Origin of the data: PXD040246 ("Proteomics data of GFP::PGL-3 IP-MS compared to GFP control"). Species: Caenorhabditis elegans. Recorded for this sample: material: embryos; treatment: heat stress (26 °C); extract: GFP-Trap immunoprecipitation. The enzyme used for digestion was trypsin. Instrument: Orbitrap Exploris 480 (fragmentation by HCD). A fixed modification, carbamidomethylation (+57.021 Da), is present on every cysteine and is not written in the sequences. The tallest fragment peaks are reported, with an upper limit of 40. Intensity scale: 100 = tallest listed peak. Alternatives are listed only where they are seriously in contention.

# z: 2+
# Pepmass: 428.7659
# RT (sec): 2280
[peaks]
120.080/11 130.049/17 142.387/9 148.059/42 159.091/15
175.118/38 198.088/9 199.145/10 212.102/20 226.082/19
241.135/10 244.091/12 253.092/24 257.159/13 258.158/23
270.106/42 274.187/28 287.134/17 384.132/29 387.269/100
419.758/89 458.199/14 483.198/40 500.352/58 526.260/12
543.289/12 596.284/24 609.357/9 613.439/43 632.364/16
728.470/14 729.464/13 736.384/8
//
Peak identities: 175.12 is y1, 226.08 is b2-18, 244.09 is b2, 257.16 is y2-17, 274.19 is y2, 387.27 is y3, 419.76 is precursor-18^2, 500.35 is y4, 613.44 is y5, 728.47 is y6
Suggested sequence: QDLLLVR
Certainty: 99%
Next best: none
Modified residues: none; Elemental formula: C38H69N11O11; Monoisotopic mass: 855.5178 Da; Explained intensity: 49%; Backbone bonds with an ion: 6 of 6; Protein: Coiled-coil and C2 domain-containing protein 1-like (ccct-1, Q9U2M8); Observed mass: 855.517 Da; Order not fixed by the main ion series: none